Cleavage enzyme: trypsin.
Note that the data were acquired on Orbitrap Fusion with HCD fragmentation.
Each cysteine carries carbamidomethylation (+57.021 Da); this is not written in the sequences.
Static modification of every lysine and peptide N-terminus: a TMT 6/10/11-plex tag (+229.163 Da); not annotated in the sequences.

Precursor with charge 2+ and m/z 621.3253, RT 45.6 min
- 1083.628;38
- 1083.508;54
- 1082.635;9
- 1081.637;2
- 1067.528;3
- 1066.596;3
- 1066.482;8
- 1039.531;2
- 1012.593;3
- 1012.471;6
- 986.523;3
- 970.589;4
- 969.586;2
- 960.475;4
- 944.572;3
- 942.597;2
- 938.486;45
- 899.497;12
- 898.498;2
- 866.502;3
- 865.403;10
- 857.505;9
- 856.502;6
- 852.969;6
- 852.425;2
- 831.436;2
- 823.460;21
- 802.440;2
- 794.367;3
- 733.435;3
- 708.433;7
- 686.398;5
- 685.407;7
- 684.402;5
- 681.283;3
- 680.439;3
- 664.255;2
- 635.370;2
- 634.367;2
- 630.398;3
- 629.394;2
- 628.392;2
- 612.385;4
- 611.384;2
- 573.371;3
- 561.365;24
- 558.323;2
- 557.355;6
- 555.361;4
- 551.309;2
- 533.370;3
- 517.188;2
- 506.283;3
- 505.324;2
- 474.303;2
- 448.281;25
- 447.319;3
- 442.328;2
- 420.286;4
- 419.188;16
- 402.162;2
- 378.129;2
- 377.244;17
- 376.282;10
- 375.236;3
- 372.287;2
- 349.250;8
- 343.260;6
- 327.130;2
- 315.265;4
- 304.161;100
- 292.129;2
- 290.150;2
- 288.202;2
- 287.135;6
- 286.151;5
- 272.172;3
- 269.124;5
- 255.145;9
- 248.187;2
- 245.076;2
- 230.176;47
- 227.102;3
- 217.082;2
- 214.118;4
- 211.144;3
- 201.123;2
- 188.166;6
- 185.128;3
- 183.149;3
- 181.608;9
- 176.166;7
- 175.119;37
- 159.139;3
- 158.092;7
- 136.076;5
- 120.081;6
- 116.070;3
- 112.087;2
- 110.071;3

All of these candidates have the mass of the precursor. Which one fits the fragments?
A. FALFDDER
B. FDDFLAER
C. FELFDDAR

A = FALFDDER. Count of matched b and y ions: 13 for A, 6 for B and 5 for C.

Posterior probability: 99%
Assignments: 175.119 y1, 304.161 y2, 419.188 y3, 681.283 y5, 794.367 y6, 865.403 y7, 377.244 b1, 448.281 b2, 561.365 b3, 708.433 b4, 823.460 b5, 938.486 b6, 1067.528 b7, 158.092 y1-NH3, 286.151 y2-H2O, 287.135 y2-NH3, 402.162 y3-NH3, 517.188 y4-NH3, 664.255 y5-NH3, 349.250 a1, 420.286 a2, 533.370 a3, 680.439 a4, 1039.531 a7, 185.128 internal AL, 217.082 internal DE-CO, 245.076 internal DE, 378.129 internal FDD, 112.087 imm(R-NH3), 120.081 imm(F)